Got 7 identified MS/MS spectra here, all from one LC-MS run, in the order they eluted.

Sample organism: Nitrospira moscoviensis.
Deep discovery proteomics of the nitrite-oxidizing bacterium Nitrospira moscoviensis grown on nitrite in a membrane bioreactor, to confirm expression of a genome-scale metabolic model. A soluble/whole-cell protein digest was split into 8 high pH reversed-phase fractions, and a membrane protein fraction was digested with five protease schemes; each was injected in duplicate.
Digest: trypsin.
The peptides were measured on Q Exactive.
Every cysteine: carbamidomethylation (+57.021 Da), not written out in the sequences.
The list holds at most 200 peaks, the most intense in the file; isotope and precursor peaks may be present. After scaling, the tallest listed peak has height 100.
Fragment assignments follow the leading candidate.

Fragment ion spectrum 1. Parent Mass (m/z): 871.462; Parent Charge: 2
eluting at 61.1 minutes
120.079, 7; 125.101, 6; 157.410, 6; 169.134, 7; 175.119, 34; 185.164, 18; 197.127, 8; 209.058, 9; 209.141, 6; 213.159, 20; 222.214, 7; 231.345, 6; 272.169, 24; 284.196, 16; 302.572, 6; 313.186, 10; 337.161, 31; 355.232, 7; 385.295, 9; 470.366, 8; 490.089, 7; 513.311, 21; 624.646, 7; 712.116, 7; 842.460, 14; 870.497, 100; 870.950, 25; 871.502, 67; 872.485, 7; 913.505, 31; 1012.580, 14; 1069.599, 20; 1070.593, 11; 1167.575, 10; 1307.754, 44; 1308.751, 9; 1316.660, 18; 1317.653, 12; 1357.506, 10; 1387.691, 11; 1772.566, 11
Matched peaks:
169.134 → int(VP-CO)
175.119 → y1
185.164 → a2
197.127 → int(VP)
213.159 → b2
272.169 → y2
284.196 → b3
355.232 → b4
842.460 → y8
913.505 → y9
1012.580 → y10
1069.599 → y11
1070.593 → y11 13C
1316.660 → y13
1317.653 → y13 13C
1387.691 → y14
Candidate peptides: {"VIAAASCGVAITDAAVPR": 0.99}

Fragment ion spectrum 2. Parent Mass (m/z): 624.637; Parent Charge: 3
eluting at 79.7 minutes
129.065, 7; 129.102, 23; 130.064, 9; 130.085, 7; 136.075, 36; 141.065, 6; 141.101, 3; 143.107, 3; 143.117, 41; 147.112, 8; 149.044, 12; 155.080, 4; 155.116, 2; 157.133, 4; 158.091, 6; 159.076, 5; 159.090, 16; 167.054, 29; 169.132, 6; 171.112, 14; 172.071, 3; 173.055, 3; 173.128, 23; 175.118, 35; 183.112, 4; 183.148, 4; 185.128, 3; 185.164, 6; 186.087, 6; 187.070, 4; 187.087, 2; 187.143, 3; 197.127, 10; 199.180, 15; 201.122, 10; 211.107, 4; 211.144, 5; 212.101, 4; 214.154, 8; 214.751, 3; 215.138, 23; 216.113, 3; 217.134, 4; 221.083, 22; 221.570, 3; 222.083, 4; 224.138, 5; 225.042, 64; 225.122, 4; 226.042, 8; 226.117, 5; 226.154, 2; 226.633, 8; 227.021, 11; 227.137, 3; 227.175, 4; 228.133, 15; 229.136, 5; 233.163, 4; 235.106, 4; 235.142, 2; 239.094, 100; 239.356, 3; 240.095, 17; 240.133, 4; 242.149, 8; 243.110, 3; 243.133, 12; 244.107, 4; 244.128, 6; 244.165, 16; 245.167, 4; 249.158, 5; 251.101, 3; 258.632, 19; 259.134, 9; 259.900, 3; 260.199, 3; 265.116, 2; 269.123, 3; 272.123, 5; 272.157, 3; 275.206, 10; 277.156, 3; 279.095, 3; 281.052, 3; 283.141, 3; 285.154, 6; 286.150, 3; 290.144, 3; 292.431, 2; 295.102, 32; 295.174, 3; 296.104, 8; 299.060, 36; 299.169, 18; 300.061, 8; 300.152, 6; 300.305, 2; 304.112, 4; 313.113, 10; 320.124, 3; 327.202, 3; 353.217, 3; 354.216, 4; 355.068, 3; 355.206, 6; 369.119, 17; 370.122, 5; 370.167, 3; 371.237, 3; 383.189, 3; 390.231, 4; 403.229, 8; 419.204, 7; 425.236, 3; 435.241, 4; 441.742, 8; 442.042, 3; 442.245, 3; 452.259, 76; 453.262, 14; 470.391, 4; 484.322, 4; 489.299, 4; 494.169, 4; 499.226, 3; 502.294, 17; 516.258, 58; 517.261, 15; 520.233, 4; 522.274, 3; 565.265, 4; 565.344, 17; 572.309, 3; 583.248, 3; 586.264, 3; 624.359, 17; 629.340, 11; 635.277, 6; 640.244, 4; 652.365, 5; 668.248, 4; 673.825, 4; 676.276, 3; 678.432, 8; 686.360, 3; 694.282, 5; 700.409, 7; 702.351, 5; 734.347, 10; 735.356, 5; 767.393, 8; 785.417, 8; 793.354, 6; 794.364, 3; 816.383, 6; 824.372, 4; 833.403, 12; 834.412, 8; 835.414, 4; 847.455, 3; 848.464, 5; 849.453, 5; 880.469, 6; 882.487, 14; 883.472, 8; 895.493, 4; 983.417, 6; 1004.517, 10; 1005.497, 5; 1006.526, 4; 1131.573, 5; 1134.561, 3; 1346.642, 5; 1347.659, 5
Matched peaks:
136.075 → imm Y
158.091 → y1-NH3
173.128 → a2
175.118 → y1
183.112 → b2-H2O
201.122 → b2
226.633 → y4-CH4SO^2
227.137 → y4-CH4SO^2 13C
258.632 → y4^2
259.134 → y4^2 13C
355.206 → y3-CH4SO
419.204 → y3
452.259 → y4-CH4SO
453.262 → y4-CH4SO 13C
499.226 → y4-NH3
516.258 → y4
517.261 → y4 13C
565.344 → y5-CH4SO
629.340 → y5
694.282 → b6-H2O
793.354 → b7-H2O
794.364 → b7-H2O 13C
983.417 → b9
1004.517 → y8
Candidate peptides: {"TVSCTYVGDFLIPPM(ox)R": 0.90}

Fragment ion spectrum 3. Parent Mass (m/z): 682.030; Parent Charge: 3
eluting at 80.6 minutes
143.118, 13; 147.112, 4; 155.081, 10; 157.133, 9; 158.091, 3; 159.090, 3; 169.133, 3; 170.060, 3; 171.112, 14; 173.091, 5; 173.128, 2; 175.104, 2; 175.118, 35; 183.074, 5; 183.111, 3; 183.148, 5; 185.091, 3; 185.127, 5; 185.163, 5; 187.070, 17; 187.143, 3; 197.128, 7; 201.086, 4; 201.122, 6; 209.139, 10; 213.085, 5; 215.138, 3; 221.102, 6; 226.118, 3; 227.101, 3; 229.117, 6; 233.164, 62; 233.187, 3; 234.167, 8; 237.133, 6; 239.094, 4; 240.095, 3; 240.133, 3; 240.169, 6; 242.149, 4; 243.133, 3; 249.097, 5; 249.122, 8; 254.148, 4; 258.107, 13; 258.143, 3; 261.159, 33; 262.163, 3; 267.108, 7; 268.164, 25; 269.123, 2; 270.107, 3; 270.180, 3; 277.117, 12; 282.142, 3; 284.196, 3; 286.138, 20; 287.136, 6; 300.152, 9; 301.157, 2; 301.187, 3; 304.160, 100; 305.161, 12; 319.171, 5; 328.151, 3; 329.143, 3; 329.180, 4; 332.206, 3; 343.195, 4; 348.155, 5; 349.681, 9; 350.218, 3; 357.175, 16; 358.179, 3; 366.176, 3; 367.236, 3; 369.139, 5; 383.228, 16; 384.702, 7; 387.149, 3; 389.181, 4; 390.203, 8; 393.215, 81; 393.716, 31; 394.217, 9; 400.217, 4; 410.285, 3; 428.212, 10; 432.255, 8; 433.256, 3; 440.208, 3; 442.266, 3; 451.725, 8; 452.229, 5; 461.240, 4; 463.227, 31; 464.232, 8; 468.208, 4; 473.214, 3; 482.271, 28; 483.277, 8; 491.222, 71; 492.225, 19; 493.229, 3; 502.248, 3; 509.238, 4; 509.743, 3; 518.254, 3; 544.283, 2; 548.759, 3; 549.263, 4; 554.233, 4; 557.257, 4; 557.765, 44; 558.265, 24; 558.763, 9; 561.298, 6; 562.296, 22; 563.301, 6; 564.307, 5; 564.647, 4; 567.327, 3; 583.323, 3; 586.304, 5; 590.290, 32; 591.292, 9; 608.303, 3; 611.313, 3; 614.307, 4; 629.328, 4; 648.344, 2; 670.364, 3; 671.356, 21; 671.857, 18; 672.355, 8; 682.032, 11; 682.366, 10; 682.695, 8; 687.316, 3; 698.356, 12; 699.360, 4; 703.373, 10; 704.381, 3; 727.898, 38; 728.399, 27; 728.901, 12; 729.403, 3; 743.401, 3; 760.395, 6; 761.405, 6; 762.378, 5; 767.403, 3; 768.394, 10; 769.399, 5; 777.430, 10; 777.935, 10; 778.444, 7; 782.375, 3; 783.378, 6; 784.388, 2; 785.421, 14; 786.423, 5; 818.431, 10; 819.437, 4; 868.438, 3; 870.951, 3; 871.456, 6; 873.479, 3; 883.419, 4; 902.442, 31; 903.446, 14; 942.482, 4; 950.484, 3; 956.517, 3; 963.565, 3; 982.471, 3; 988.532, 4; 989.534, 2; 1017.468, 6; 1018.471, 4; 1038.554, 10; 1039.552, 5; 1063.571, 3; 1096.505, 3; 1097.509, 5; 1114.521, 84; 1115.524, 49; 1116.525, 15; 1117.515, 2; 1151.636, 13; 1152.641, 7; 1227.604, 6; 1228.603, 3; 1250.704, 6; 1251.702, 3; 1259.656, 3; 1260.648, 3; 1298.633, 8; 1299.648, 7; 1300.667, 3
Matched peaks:
158.091 → y1-NH3
175.118 → y1
197.128 → a2
270.180 → int(VIG)
284.196 → int(IGL)
286.138 → int(AVD)
287.136 → y2-NH3
304.160 → y2
305.161 → y2 13C
343.195 → int(GLTA)
350.218 → int(HVI)
366.176 → int(EHV)
384.702 → y6-NH3^2
393.215 → y6^2
393.716 → y6^2 13C
394.217 → y6^2 13C2
463.227 → a4
464.232 → a4 13C
473.214 → b4-H2O
482.271 → int(DPIR)
483.277 → int(DPIR) 13C
491.222 → b4
492.225 → b4 13C
493.229 → b4 13C2
562.296 → a5
563.301 → a5 13C
564.307 → y15^3
564.647 → y15^3 13C
586.304 → y10^2
590.290 → b5
591.292 → b5 13C
611.313 → int(PIRDE)
670.364 → y5-H2O
671.356 → y12^2
671.857 → y12^2 13C
672.355 → y12^2 13C2
682.032 → precursor^3
682.366 → precursor^3 13C
682.695 → precursor^3 13C2
703.373 → b6
704.381 → b6 13C
727.898 → y13^2
728.399 → y13^2 13C
728.901 → y13^2 13C2
729.403 → y13^2 13C3
760.395 → b7
761.405 → b7 13C
768.394 → y6-NH3
769.399 → y6-NH3 13C
777.430 → y14^2
777.935 → y14^2 13C
778.444 → y14^2 13C2
785.421 → y6
786.423 → y6 13C
873.479 → b8
883.419 → y7-NH3
956.517 → b9-H2O
1259.656 → b12
1260.648 → b12 13C
Candidate peptides: {"(pyro)-QLEHVIGLTAVDPIRDER": 0.90}
Likely interfering peptide: LFEAGEVAIPDGFHELGSR (3+, m/z 682.01): b2 261.159, y3 319.171, b3 390.203, y4 432.255, b4 461.240, b5 518.254, y5 561.298, y6 698.356, y8 902.442, y9 1017.468, y10 1114.521, y11 1227.604

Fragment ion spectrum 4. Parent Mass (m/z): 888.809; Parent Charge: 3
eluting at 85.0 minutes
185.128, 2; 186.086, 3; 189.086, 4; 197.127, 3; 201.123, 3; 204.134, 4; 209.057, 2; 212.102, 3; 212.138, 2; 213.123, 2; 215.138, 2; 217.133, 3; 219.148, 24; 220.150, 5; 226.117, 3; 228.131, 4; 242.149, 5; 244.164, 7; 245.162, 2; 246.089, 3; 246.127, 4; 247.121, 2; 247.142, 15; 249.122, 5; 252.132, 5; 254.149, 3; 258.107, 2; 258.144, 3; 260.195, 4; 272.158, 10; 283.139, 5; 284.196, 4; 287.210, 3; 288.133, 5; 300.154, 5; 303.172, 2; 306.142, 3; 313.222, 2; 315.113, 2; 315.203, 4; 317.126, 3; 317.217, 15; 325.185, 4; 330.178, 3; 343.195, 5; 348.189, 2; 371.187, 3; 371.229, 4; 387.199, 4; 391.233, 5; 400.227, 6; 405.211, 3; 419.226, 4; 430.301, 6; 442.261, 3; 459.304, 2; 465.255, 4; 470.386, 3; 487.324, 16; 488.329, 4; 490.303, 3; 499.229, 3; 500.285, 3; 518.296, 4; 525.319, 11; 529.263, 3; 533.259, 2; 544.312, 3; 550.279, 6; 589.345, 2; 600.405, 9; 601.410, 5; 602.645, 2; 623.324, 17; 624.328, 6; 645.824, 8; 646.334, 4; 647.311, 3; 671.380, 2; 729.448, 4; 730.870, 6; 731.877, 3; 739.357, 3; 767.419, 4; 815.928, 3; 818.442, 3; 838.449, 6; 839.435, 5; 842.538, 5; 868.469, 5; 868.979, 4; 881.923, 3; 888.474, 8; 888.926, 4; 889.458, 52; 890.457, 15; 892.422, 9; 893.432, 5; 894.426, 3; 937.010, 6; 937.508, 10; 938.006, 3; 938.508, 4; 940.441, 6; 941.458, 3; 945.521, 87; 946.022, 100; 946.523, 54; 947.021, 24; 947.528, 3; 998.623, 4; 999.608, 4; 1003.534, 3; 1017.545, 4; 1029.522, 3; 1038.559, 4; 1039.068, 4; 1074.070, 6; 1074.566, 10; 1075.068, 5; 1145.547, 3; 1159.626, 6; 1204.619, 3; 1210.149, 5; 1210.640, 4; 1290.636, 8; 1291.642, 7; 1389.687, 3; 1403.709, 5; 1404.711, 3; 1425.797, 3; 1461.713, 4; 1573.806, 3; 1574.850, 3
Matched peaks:
185.128 → int(LA)
212.102 → int(GPG)
219.148 → a2
220.150 → a2 13C
226.117 → int(PAG)
242.149 → int(GLA)
244.164 → y5^2
247.142 → b2
249.122 → int(FT)
252.132 → int(PGP)
254.149 → int(TGL-H2O)
258.107 → int(AAD)
260.195 → y2
272.158 → int(TGL)
284.196 → int(IGL)
288.133 → int(FTG-H2O)
300.154 → int(EIG)
306.142 → int(FTG)
317.217 → y3
330.178 → b3-H2O
343.195 → int(TGLA)
348.189 → b3
387.199 → b4-H2O
405.211 → b4
419.226 → int(FTGL)
430.301 → y4
465.255 → int(PGPGR)
487.324 → y5
488.329 → y5 13C
490.303 → a5
500.285 → b5-H2O
518.296 → b5
600.405 → y6
601.410 → y6 13C
729.448 → y7
842.538 → y8
937.010 → y20-NH3^2
937.508 → y20-NH3^2 13C
938.006 → y20-NH3^2 13C2
938.508 → y20-NH3^2 13C3
945.521 → y20^2
946.022 → y20^2 13C
946.523 → y20^2 13C2
947.021 → y20^2 13C3
998.623 → y10
1038.559 → y22^2
1039.068 → y22^2 13C
1074.070 → y23^2
1074.566 → y23^2 13C
1075.068 → y23^2 13C2
1425.797 → y15
Candidate peptides: {"VFTGLAADPGPGRPAGSDGVIEIGLGLK": 0.99}

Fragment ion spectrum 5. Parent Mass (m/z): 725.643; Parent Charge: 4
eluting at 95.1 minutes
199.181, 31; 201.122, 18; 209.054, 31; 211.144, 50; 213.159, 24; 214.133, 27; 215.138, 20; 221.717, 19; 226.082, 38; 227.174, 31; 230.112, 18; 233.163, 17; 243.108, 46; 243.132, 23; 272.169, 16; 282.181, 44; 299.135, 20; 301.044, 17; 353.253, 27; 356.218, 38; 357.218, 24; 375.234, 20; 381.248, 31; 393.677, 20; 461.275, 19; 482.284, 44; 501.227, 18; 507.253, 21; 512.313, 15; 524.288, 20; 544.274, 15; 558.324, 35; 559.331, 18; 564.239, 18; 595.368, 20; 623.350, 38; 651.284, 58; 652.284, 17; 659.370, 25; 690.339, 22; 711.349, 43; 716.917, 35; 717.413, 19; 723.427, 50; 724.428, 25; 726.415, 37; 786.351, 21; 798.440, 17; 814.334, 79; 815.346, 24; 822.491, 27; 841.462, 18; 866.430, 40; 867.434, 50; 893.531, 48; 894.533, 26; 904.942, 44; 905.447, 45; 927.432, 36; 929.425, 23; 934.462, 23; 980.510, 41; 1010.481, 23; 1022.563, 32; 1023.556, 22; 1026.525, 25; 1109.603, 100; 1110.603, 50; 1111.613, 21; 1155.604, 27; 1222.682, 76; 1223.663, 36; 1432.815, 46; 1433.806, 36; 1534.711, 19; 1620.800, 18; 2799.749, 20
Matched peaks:
226.082 → b2-NH3
243.108 → b2
282.181 → int(PAL)
381.248 → int(PALV)
482.284 → y4
507.253 → b5-NH3
524.288 → b5
595.368 → y5
623.350 → b6
716.917 → y13^2
717.413 → y13^2 13C
723.427 → y6
724.428 → y6 13C
822.491 → y7
893.531 → y8
894.533 → y8 13C
1022.563 → y9
1109.603 → y10
1110.603 → y10 13C
1111.613 → y10 13C2
1222.682 → y11
1432.815 → y13
Candidate peptides: {"NQPALVLTQSTADQPLLSEAVQLGHLR": 0.90}

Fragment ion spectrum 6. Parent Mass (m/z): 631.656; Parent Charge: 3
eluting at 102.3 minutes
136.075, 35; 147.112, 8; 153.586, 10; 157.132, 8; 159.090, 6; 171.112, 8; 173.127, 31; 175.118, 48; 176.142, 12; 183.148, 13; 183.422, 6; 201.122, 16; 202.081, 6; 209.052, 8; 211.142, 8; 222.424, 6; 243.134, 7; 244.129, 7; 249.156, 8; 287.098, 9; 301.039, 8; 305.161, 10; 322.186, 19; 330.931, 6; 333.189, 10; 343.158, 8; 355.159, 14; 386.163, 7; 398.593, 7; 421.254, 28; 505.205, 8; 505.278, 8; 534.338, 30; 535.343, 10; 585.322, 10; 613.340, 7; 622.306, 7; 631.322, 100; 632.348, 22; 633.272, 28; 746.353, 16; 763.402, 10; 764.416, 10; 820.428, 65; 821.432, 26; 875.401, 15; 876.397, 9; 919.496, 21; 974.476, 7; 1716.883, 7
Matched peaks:
175.118 → y1
243.134 → int(IE)
244.129 → int(KD)
287.098 → int(GND)
305.161 → y2-NH3
322.186 → y2
343.158 → int(NDL)
386.163 → int(VGND)
421.254 → y3
534.338 → y4
535.343 → y4 13C
633.272 → b5
746.353 → b6
763.402 → y6
820.428 → y7
821.432 → y7 13C
875.401 → b7
919.496 → y8
Candidate peptides: {"(pyro)-QMFKDIEVVGNDLVFR": 0.99}

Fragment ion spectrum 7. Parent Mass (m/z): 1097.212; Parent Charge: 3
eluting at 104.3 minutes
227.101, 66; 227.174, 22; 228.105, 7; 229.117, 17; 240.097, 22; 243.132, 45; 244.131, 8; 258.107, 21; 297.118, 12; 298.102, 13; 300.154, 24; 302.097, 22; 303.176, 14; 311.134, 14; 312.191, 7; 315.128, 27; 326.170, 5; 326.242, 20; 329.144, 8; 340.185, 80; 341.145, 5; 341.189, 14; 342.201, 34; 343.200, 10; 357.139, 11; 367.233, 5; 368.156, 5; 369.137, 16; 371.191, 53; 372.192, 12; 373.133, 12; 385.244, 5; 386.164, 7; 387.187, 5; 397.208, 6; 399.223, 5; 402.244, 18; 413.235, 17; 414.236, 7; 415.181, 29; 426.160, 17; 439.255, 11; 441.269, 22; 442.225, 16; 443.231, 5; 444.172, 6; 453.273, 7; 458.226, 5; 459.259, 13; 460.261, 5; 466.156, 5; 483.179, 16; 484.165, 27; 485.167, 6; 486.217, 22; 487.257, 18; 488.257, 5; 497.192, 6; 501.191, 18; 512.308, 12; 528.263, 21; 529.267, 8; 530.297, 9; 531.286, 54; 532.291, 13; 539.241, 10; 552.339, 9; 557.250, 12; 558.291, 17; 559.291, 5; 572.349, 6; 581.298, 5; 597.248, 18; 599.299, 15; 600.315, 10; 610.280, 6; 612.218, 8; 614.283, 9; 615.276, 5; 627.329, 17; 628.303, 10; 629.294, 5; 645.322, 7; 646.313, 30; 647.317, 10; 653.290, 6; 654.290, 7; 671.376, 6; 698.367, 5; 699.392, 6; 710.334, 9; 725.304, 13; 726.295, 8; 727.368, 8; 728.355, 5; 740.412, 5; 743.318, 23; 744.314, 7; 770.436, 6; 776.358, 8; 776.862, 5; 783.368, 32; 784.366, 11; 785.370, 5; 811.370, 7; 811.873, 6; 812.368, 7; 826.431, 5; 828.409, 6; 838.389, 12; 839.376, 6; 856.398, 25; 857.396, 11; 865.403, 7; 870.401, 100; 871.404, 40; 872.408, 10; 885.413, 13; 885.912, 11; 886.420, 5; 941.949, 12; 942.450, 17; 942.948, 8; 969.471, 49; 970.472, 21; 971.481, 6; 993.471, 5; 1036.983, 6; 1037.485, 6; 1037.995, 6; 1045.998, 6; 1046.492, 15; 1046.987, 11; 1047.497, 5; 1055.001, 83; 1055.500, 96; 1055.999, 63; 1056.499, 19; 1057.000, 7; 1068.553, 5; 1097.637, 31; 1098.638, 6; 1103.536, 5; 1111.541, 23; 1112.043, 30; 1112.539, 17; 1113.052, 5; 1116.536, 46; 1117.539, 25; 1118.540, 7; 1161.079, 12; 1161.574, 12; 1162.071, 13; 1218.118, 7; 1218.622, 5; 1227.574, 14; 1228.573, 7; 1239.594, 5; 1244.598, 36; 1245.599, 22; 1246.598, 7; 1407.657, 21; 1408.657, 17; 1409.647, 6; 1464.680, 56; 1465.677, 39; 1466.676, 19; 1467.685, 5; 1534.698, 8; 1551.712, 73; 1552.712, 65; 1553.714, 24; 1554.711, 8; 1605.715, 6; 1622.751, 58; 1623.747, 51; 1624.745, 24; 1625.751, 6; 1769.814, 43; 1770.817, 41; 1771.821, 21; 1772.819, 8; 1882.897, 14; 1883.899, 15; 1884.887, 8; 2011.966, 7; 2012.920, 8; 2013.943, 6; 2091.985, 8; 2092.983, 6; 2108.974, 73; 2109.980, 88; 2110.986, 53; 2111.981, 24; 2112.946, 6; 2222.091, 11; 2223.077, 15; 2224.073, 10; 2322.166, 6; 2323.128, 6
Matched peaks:
227.101 → int(PE)
227.174 → int(LI)
228.105 → int(PE) 13C
229.117 → int(DL)
240.097 → int(EQ-H2O)
243.132 → b2
258.107 → int(EQ)
300.154 → int(ADL)
302.097 → int(DAD)
303.176 → y2
311.134 → int(EQA-H2O)
315.128 → int(QAD)
326.242 → int(LIV)
329.144 → int(EQA)
340.185 → int(LPE)
341.189 → int(LPE) 13C
342.201 → int(DLI)
371.191 → b3
372.192 → b3 13C
373.133 → int(ADAD)
386.164 → int(QADA)
402.244 → y3
413.235 → int(ADLI)
414.236 → int(ADLI) 13C
415.181 → int(DADL)
439.255 → int(VLPE)
441.269 → int(DLIV)
442.225 → b4
443.231 → b4 13C
444.172 → int(EQAD)
531.286 → y4
532.291 → y4 13C
539.241 → b5-H2O
557.250 → b5
558.291 → int(PELFA)
559.291 → int(PELFA) 13C
610.280 → b6-H2O
614.283 → y10-NH3^2
628.303 → y5-H2O
645.322 → int(PELFAS)
646.313 → y5
647.317 → y5 13C
725.304 → b7-H2O
726.295 → b7-NH3
743.318 → b7
776.358 → y13^2
776.862 → y13^2 13C
783.368 → y6
784.366 → y6 13C
785.370 → y6 13C2
828.409 → a8
838.389 → b8-H2O
839.376 → b8-NH3
856.398 → b8
857.396 → b8 13C
870.401 → y7
871.404 → y7 13C
872.408 → y7 13C2
885.413 → y15^2
885.912 → y15^2 13C
886.420 → y15^2 13C2
941.949 → y16^2
942.450 → y16^2 13C
942.948 → y16^2 13C2
1045.998 → y18-H2O^2
1046.492 → y18-NH3^2
1046.987 → y18-NH3^2 13C
1047.497 → y18-NH3^2 13C2
1055.001 → y18^2
1055.500 → y18^2 13C
1055.999 → y18^2 13C2
1056.499 → y18^2 13C3
1068.553 → b10
1111.541 → y19^2
1112.043 → y19^2 13C
1112.539 → y19^2 13C2
1116.536 → y9
1117.539 → y9 13C
1118.540 → y9 13C2
1161.079 → y20^2
1161.574 → y20^2 13C
1162.071 → y20^2 13C2
1227.574 → y10-NH3
1228.573 → y10-NH3 13C
1244.598 → y10
1245.599 → y10 13C
1246.598 → y10 13C2
1407.657 → y11
1408.657 → y11 13C
1464.680 → y12
1465.677 → y12 13C
1466.676 → y12 13C2
1467.685 → y12 13C3
1534.698 → y13-NH3
1551.712 → y13
1552.712 → y13 13C
1553.714 → y13 13C2
1554.711 → y13 13C3
1605.715 → y14-NH3
1622.751 → y14
1623.747 → y14 13C
1624.745 → y14 13C2
1625.751 → y14 13C3
1769.814 → y15
1770.817 → y15 13C
1771.821 → y15 13C2
1772.819 → y15 13C3
1882.897 → y16
1883.899 → y16 13C
1884.887 → y16 13C2
2091.985 → y18-NH3
2092.983 → y18-NH3 13C
2108.974 → y18
2109.980 → y18 13C
2110.986 → y18 13C2
2111.981 → y18 13C3
2222.091 → y19
2223.077 → y19 13C
2224.073 → y19 13C2
Candidate peptides: {"LEQADADLIVLPELFASGYQFVSHDEVQR": 0.99}